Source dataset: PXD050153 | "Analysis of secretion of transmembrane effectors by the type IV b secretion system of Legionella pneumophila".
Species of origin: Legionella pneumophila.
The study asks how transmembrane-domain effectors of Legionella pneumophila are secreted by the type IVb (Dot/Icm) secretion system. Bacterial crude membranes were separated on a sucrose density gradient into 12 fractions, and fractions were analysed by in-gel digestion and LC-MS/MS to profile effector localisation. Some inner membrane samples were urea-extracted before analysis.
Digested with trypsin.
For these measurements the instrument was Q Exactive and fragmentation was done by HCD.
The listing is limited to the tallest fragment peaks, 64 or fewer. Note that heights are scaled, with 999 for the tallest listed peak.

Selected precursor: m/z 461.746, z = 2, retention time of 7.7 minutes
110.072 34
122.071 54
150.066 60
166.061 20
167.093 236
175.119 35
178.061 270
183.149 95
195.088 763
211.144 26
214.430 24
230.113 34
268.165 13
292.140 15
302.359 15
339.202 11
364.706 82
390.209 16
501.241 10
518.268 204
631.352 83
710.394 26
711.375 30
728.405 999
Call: GHPIGASGAR [near certain, 99%]
Molecular formula: C38H63N15O12 | Calculated monoisotopic mass: 921.4781 Da | Intensity explained: 85% | Bond coverage: 5 of 9 | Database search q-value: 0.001 | Observed mass: 921.477 Da | Order not shown by the fragments: G1-H2, G5-A6, S7-A9
Annotated peaks:
175.119  y1
390.209  y4
518.268  y6
631.352  y7
728.405  y8
364.706  y8 2+
195.088  b2
292.140  b3
501.241  y6-NH3
710.394  y8-H2O
711.375  y8-NH3
167.093  a2
183.149  int. PI-CO
211.144  int. PI
268.165  int. PIG
339.202  int. PIGA
110.072  Imm-H